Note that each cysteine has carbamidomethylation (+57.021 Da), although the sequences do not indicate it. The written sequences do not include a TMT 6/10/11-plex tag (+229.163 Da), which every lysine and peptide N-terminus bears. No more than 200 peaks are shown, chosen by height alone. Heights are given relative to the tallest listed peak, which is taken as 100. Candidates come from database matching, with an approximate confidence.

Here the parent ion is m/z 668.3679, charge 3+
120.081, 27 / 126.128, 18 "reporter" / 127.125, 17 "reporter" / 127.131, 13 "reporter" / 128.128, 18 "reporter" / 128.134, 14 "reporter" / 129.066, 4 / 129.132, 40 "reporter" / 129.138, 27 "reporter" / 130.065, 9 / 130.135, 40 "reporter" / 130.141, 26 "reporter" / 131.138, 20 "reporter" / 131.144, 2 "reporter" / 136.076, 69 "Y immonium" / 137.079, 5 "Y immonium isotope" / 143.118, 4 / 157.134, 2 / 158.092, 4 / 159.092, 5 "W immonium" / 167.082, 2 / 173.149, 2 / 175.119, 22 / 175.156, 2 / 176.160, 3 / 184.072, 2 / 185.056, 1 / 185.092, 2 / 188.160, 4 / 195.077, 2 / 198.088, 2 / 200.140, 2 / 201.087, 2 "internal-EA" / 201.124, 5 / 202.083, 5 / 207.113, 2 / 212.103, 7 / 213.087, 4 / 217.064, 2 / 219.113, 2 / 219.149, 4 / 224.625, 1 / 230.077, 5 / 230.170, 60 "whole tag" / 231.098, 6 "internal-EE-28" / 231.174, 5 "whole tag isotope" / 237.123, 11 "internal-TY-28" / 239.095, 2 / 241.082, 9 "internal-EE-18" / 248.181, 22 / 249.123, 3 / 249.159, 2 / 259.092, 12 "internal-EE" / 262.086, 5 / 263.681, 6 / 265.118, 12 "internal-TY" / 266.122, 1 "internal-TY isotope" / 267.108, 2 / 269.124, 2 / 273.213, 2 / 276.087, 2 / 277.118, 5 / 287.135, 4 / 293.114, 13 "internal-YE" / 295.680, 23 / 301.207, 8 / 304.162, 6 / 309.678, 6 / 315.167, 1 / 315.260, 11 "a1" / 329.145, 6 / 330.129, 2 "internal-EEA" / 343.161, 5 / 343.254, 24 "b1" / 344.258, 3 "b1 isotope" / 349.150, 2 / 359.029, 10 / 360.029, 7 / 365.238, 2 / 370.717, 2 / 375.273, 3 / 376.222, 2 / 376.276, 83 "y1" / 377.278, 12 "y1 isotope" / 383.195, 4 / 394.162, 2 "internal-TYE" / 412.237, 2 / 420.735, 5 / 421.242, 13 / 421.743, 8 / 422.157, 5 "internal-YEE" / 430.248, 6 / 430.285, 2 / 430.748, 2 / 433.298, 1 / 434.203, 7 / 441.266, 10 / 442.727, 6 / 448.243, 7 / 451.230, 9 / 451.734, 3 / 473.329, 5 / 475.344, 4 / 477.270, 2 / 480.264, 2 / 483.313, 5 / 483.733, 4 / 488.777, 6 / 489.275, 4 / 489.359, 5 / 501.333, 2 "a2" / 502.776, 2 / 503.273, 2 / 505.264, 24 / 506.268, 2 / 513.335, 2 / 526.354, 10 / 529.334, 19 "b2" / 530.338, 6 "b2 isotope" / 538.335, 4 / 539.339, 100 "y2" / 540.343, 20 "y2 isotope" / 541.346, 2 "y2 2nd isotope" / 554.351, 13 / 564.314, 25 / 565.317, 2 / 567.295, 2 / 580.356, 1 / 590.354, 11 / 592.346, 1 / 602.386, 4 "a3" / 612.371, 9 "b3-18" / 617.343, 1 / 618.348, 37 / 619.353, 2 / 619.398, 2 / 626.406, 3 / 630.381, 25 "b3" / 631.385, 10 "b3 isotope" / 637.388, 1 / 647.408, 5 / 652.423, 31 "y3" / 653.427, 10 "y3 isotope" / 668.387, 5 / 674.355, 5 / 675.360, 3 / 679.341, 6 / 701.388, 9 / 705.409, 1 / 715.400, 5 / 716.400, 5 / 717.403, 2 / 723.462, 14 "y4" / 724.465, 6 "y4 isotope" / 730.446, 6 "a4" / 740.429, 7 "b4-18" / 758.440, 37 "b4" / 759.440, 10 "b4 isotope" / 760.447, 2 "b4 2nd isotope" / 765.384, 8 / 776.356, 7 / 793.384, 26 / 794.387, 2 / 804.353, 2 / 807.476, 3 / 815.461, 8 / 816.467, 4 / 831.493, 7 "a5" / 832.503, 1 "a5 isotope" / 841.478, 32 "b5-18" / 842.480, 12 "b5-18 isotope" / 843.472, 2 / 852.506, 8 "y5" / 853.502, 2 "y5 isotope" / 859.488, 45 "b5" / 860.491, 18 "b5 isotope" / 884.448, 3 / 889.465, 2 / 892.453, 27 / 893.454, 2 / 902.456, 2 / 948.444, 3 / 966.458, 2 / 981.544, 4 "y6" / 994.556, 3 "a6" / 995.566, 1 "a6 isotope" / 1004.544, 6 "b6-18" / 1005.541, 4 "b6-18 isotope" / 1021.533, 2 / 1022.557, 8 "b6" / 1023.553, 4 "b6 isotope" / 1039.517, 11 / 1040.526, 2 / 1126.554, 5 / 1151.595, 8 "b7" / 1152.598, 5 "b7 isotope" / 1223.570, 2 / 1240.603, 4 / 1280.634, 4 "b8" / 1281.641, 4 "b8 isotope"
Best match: IWTQTYEEALYK
ID confidence: 0.99
Also possible: none found
PTMs: only the fixed ones | Chemical formula: C89[13C]8H145N17[15N]2O26 | Calculated monoisotopic mass: 2002.0817 Da | Precursor mass error: +0.1 ppm | Explained intensity: 60% | Bonds covered: 11 of 11 | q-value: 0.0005 | Observed mass: 2002.082 Da | Cleavage: one end was not made by the enzyme | Stretches of unproven order: none

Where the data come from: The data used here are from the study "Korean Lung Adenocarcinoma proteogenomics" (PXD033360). The analysed material came from Homo sapiens. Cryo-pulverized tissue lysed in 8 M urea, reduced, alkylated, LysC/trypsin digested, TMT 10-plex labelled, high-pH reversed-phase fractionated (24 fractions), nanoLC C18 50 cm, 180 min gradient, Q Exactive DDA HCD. The sample: material: lung tissue; clinical group: never-smoker lung adenocarcinoma without EGFR or ALK alteration; extract: tryptic peptides, high-pH reversed-phase fraction, global proteome; fraction: 8. Cleaved with trypsin. The spectra come from Q Exactive, and fragmentation was by HCD.